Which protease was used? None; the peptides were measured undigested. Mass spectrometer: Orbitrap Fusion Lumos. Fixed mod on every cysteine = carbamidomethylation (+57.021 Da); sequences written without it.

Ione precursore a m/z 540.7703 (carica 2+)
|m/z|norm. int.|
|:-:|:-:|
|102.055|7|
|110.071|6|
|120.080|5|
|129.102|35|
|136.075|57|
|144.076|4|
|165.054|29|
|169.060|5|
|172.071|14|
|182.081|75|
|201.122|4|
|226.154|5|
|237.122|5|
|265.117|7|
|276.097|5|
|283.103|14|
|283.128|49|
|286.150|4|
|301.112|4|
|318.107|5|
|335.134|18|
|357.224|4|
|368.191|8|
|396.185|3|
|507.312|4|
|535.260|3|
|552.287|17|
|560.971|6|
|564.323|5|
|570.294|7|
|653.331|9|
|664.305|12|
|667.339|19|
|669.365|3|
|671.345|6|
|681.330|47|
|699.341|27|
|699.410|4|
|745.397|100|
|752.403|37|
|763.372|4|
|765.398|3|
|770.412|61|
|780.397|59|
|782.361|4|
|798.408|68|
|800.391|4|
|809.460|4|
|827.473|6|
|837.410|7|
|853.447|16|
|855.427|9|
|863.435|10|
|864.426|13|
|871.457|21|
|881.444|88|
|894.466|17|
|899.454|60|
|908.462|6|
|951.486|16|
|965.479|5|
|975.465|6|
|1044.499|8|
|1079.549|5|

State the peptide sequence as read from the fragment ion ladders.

The precursor ion (m/z 540.7703, charge 2+) has a neutral mass of 1079.526 Da.

y series | from C-terminus | start H2O + H+ (19.018):
y1 182.081: +163.063 = Y
y2 283.128: +101.047 = T
y ion 667.339: +384.211 = an unread stretch
y ion 894.466: +227.127 = a gap, perhaps A + R, or L/I + N, or Q + V
y ion 951.486: +57.020 = G
Going from the last y ion to the whole peptide (MH+): 129.05 = E

The b series goes from the N-terminus, and its starting value is a proton (1.007):
b ion 301.112: +300.105 = a gap, perhaps H + Y, or N + W
b ion 570.294: +269.182 = a gap, perhaps L/I + R
b ion 699.341: +129.047 = E
b ion 798.408: +99.067 = V
b ion 899.454: +101.046 = T
From the last b ion up to MH+ less water: 163.07 = Y

The complement of y 894.466 lies 114.04 from b 301.112: N
The complement of y 667.339 lies 113.09 from b 301.112: L/I
The complement of y 667.339 lies 156.09 from b 570.294: R

Record: peptide EGNLREVTY, matched; mass 1079.525 Da, calculated. The steps do not tell L from I, so the letters chosen there are not shown by the ladders.

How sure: very strong, 99%
Labelled peaks:
102.06  a1
136.08  imm(Y)
144.08  GN-CO internal
169.06  b2-H2O
172.07  GN internal
182.08  y1
201.12  VT internal
265.12  y2-H2O
283.10  b3-H2O
283.13  y2
286.15  RE internal
301.11  b3
396.19  b4-H2O
552.29  b5-H2O
570.29  b5
667.34  y5
671.35  a6
681.33  b6-H2O
699.34  b6
770.41  a7
780.40  b7-H2O
798.41  b7
871.46  a8
881.44  b8-H2O
894.47  y7
899.45  b8
951.49  y8